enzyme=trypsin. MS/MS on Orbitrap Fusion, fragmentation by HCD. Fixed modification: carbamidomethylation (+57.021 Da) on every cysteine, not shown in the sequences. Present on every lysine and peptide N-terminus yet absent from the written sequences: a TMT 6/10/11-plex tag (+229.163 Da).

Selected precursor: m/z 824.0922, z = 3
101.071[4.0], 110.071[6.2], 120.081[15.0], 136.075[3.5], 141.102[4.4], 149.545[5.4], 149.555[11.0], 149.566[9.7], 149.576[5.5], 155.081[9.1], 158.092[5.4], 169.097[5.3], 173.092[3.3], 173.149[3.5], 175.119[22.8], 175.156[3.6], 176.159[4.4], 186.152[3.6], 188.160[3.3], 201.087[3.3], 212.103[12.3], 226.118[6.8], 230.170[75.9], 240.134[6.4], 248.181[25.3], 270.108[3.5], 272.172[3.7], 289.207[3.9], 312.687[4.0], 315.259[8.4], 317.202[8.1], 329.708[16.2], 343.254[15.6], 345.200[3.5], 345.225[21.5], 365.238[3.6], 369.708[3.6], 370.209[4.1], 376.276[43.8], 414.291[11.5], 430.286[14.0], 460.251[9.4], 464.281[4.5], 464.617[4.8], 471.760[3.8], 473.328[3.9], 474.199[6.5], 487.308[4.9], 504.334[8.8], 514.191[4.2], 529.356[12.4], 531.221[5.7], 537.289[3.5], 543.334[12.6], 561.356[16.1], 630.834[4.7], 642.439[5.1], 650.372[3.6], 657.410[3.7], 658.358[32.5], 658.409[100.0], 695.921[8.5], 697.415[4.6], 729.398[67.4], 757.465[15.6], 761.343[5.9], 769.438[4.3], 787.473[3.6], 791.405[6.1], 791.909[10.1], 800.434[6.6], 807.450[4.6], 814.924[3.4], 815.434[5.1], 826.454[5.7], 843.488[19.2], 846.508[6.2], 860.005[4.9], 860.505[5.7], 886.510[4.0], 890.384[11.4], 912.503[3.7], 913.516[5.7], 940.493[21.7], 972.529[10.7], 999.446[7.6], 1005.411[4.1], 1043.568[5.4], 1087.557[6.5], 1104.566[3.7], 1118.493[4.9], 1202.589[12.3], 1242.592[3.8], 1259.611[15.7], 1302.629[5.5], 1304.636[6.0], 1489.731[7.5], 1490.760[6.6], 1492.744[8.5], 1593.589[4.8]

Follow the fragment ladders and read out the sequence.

The precursor ion (m/z 824.0922, charge 3+) has a neutral mass of 2469.255 Da.

Stepping through the y ions from the C-terminus, beginning from water plus a proton (19.018):
y1 376.276: +357.258 = K(+229.16)
y2 504.334: +128.058 = Q
y3 561.356: +57.022 = G
y4 658.409: +97.053 = P
y6 843.488: +185.079 = a gap consistent with A + N, or G + Q
y7 972.529: +129.041 = E
y8 1043.568: +71.039 = A
End of the y ladder to MH+: 1426.69 = an open gap

Start at 1.007 (a proton) and follow the b series from the N-terminus:
b1 343.254: +342.247 = L/I with the terminal +229.16
b2 414.291: +71.037 = A
b3 543.334: +129.043 = E
b4 658.358: +115.024 = D
b5 729.398: +71.040 = A
b6 826.454: +97.056 = P
b7 940.493: +114.039 = N
b8 1087.557: +147.064 = F
b9 1202.589: +115.032 = D
b10 1259.611: +57.022 = G

Between the cleavages of b 1259.611 and y 1043.568, by the precursor mass: 168.09 = a gap consistent with A + P

These steps get as far as LAEDAPNFDG[gap 168.09]AE[gap 185.079]PGQK, leaving the gaps open. L stands for leucine or isoleucine, which have the same mass.

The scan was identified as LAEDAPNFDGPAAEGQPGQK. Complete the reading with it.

Gap 168.09 -> PA (168.090)
Gap 185.079 -> GQ (185.080)
Calculated mass 2469.254 Da; observed 2469.255 Da.

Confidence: 99%
Ions assigned:
376.28,y1
504.33,y2
561.36,y3
658.41,y4
329.71,y4++
843.49,y6
972.53,y7
1043.57,y8
343.25,b1
414.29,b2
543.33,b3
658.36,b4
729.40,b5
826.45,b6
940.49,b7
1087.56,b8
1202.59,b9
1259.61,b10
487.31,y2-NH3
769.44,y5-NH3
1242.59,b10-NH3
315.26,a1
912.50,a7
141.10,int AP-CO
155.08,int GP
169.10,int AP
173.09,int AE-CO
201.09,int AE
212.10,int PN
226.12,int QP
240.13,int PAA
270.11,int DGP
474.20,int PNFD
531.22,int PNFDG
101.07,imm Q
120.08,imm F
230.17,tag ion